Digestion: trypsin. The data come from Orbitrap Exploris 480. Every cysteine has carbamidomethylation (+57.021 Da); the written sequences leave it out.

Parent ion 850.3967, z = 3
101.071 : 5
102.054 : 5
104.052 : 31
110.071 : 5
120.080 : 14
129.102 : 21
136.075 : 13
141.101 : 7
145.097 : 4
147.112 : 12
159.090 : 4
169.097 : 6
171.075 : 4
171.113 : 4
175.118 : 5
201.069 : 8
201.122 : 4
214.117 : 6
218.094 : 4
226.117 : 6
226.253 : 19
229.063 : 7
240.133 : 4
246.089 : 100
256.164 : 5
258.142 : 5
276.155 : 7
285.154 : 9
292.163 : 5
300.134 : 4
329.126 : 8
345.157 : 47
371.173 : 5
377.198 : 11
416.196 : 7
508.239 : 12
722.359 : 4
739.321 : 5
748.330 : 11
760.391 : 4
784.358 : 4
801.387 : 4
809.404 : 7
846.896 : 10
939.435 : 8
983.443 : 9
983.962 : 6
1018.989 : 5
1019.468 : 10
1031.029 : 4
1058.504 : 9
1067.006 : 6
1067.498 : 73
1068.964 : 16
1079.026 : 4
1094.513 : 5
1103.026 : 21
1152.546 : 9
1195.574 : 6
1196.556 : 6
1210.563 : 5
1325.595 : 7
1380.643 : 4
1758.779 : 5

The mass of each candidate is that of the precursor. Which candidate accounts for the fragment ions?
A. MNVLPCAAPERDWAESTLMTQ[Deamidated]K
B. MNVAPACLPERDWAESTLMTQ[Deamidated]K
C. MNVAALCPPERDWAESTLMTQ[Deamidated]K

The answer is MNVAPACLPERDWAESTLMTQ[Deamidated]K, option B.

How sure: very high, 99%
Matched peaks:
m/z 102.054: E immonium
m/z 104.052: M immonium
m/z 129.102: y(1)-H2O
m/z 141.101: int AP-CO
m/z 147.112: y(1)
m/z 159.090: W immonium
m/z 169.097: int AP
m/z 171.113: int VA
m/z 214.117: int NV
m/z 218.094: a(2)
m/z 229.063: b(2)-NH3
m/z 240.133: int APA
m/z 246.089: b(2)
m/z 258.142: y(2)-H2O
m/z 276.155: y(2)
m/z 285.154: int NVA
m/z 329.126: int PAC
m/z 345.157: b(3)
m/z 371.173: int CLP
m/z 377.198: y(3)
m/z 416.196: b(4)
m/z 508.239: y(4)
m/z 809.404: y(7)
m/z 846.896: y(14)^2
m/z 983.443: y(16)^2
m/z 1018.989: y(17)^2
m/z 1058.504: y(18)-H2O^2
m/z 1067.498: y(18)^2
m/z 1094.513: y(19)-NH3^2
m/z 1103.026: y(19)^2
m/z 1152.546: y(20)^2
m/z 1195.574: y(10)